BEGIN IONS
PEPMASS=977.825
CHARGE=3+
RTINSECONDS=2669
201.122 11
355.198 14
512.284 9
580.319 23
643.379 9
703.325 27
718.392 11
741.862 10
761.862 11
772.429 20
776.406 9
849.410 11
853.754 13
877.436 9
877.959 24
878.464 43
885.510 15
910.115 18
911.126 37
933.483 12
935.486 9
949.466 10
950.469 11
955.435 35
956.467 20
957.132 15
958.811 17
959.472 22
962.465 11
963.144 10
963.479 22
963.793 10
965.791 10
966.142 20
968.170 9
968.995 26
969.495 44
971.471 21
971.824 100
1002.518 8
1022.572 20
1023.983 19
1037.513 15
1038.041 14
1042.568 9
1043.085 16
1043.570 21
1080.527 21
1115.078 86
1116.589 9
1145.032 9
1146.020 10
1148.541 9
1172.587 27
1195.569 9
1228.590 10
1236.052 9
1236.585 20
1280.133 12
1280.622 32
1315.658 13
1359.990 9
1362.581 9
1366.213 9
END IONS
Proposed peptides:
1. SLTASQDPEHSLTEYIHHLEVIQQR (99%)
Calculated monoisotopic mass: 2930.4522 Da
Observed mass: 2930.453 Da
Identified fragments:
201.122 → b2
355.198 → b4-H2O
580.319 → y9(2+)
643.379 → y5
703.325 → b7
718.392 → y11(2+)
772.429 → y6
877.436 → y22(3+)
885.510 → y7
933.483 → y15(2+)
955.435 → b17(2+)
971.824 → precursor-H2O(3+)
1022.572 → y8
1023.983 → b18(2+)
1080.527 → b19(2+)
1115.078 → y18(2+)
1145.032 → b20(2+)
1172.587 → y19(2+)
1280.133 → y21(2+)
1315.658 → y22(2+)

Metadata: The sample: run type: standard. The method of fragmentation was HCD. Origin: chemical peptide synthesis.